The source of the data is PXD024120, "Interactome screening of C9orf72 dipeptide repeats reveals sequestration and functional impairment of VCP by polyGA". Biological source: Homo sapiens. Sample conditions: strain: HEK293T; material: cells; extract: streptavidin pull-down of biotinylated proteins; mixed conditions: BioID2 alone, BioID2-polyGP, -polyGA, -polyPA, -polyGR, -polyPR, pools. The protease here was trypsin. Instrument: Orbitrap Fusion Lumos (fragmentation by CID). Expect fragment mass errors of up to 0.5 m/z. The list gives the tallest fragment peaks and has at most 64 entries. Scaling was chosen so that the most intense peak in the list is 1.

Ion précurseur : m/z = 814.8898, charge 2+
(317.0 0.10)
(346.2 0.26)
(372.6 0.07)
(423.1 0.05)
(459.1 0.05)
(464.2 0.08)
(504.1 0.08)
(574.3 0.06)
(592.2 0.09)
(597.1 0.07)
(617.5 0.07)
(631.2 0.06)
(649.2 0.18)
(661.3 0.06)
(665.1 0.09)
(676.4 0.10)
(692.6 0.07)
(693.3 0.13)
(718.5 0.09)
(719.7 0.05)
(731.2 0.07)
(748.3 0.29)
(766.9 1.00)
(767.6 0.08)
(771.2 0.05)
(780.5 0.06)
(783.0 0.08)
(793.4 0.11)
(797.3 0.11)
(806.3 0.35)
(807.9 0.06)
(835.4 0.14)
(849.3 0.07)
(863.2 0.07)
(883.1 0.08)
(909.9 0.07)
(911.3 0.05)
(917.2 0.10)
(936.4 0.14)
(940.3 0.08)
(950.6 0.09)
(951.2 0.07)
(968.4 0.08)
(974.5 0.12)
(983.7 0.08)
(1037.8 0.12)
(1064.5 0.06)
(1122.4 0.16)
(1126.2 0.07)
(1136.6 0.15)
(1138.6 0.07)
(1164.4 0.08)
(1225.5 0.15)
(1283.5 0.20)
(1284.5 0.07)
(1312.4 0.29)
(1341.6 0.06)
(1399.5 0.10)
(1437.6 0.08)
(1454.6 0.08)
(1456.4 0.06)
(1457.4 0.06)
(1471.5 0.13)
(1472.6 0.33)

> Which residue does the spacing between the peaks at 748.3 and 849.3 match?
That is a gap of 101.0, so it matches threonine (T) (residue mass 101.0).

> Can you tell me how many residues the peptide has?
13 residues in total.

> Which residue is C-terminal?
It is arginine (R).

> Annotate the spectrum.
346.2: y3 +GNR, 661.3: y5 +WE, 748.3: y6 +S, 849.3: y7 +T, 936.4: y8 +S, 1138.6: y10 +TT, 1225.5: y11 +S, 1312.4: y12 +S, 317.0: b1 +[TMT6plex]-S, 592.2: b4 +SST, 693.3: b5 +T, 780.5: b6 +S, 968.4: b8 +TS, 1283.5: b10 +WE, 1454.6: b12 +GN, 731.2: y6-NH3, 574.3: b4-H2O, 863.2: b7-H2O, 950.6: b8-H2O, 1136.6: b9-H2O, 1437.6: b12-NH3, 806.3: p-H2O^2, 1284.5: b10 iso1

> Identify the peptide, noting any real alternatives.
[TMT6plex]-SSSTTSTSWEGNR
Estimated probability: 0.99

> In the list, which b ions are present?
b1, b4, b5, b6, b8, b10 and b12.

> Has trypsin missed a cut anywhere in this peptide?
Missed cleavages: none.

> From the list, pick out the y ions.
y3, y5, y6, y7, y8, y10, y11 and y12.